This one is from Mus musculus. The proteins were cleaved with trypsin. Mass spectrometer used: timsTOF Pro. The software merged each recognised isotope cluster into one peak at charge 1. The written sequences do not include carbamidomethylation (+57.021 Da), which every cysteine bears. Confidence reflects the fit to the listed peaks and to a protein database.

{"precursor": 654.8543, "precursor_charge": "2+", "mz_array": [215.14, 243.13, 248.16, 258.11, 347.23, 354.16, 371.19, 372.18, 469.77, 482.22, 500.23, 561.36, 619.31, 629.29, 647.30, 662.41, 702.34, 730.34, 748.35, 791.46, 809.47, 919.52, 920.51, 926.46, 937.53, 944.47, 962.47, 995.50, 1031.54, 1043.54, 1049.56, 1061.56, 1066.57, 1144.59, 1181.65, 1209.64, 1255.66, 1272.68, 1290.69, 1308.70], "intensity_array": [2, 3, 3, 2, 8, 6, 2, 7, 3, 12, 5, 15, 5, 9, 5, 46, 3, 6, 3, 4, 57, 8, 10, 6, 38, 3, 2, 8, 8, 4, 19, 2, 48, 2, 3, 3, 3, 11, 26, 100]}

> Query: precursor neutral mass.
Using (m/z − 1.00728) × 2, the mass is 1307.694 Da.

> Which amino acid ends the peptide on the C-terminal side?
K, that is, lysine.

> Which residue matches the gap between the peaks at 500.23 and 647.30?
A residue mass of 147.07, that of phenylalanine (F), matches the observed gap of 147.07.

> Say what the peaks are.
  248.16 y2+
  347.23 y3+
  561.36 y4+
  662.41 y5+
  809.47 y6+
  937.53 y7+
  1066.57 y8+
  243.13 b2+
  372.18 b3+
  500.23 b4+
  647.30 b5+
  748.35 b6+
  962.47 b7+
  1061.56 b8+
  791.46 y6-H2O+
  919.52 y7-H2O+
  920.51 y7-NH3+
  354.16 b3-H2O+
  482.22 b4-H2O+
  629.29 b5-H2O+
  730.34 b6-H2O+
  944.47 b7-H2O+
  1043.54 b8-H2O+
  1144.59 b9-H2O+
  215.14 a2+
  619.31 a5+
  1308.70 p+
  258.11 internal EQ
  371.19 internal LEQ

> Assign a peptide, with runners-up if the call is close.
* ELEQFTK[+86.0368]VTK (good)